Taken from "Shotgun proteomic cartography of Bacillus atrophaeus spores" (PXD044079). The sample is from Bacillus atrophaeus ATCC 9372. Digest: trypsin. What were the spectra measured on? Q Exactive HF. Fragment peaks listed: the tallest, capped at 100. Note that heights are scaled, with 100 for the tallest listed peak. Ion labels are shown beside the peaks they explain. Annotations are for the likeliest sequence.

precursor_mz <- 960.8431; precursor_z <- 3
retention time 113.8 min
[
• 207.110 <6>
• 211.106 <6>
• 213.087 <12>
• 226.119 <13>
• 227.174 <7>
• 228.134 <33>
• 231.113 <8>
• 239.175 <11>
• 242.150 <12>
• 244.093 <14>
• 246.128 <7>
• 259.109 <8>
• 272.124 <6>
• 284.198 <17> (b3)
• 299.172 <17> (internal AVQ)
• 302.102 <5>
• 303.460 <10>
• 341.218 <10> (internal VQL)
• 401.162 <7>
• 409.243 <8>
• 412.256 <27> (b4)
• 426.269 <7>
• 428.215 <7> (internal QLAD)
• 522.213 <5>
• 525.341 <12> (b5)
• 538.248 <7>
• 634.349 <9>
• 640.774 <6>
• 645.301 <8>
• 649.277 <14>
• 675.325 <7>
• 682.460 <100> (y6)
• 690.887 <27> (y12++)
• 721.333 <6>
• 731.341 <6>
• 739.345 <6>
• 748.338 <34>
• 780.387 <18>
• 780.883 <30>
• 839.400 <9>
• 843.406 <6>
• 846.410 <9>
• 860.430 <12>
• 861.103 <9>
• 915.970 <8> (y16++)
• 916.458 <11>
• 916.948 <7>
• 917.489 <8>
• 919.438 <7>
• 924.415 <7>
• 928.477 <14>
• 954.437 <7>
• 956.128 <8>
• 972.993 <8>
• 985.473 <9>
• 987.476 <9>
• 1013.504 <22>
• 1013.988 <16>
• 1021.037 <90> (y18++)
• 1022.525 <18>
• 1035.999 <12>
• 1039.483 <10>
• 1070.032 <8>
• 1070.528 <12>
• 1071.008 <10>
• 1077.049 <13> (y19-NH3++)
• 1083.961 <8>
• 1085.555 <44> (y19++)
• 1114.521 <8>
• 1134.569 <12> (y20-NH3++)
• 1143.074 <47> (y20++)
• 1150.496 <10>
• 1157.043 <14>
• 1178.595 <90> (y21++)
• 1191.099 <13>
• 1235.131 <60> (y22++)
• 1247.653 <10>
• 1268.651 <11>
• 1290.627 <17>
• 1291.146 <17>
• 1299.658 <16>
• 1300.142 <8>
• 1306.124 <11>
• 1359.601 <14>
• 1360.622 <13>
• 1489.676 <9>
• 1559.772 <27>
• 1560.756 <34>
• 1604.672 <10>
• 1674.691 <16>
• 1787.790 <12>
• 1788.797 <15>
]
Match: IAVQLADEPIFTSDNPRSEDPLAILR - high
Explained intensity: 40% | Backbone bonds with an ion: 9 of 25 | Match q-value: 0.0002 | Protein's organism: Bacillus atrophaeus | Order taken from the database: I1-V3, P9-I10, F11-D14, N15-D20, P21-R26